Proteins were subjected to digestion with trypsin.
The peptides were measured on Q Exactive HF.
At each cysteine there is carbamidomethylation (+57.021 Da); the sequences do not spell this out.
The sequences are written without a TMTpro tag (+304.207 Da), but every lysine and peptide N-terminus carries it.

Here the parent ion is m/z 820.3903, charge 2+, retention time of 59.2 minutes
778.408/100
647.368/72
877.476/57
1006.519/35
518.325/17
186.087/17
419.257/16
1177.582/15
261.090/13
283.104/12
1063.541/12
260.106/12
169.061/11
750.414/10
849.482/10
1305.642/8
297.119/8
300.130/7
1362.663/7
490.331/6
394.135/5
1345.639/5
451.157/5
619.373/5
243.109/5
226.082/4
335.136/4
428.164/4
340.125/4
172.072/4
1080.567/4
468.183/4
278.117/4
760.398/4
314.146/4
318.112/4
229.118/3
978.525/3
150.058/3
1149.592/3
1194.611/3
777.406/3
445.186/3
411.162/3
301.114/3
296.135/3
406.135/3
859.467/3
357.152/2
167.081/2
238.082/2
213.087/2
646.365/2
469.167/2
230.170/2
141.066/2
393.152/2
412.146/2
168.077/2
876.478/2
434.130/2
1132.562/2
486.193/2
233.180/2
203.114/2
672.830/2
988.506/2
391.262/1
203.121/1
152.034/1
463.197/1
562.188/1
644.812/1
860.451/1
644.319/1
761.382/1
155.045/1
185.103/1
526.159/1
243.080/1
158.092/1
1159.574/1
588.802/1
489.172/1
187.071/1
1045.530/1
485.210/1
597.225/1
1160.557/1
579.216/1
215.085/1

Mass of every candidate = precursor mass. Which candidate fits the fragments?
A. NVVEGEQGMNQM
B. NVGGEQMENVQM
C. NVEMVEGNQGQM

Select C (NVEMVEGNQGQM).

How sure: 99%
Peaks accounted for:
mz,ion
150.058,y1
158.092,int(QG-CO)
169.061,int(EG-H2O)
172.072,int(GN)
186.087,int(QG)
187.071,int(EG)
229.118,int(VE)
243.109,int(NQ)
260.106,y2-H2O
261.090,y2-NH3
278.117,y2
283.104,int(EGN-H2O)
300.130,int(GNQ)
301.114,int(EGN)
314.146,int(QGQ)
318.112,y3-NH3
335.136,y3
357.152,int(GNQG)
391.262,a1
419.257,b1
445.186,y4-H2O
463.197,y4
490.331,a2
518.325,b2
619.373,a3
647.368,b3
750.414,a4
760.398,b4-H2O
761.382,b4-NH3
778.408,b4
849.482,a5
859.467,b5-H2O
860.451,b5-NH3
877.476,b5
978.525,a6
988.506,b6-H2O
1006.519,b6
1045.530,b7-H2O
1063.541,b7
1149.592,a8
1159.574,b8-H2O
1160.557,b8-NH3
1177.582,b8
1305.642,b9
1345.639,b10-NH3
1362.663,b10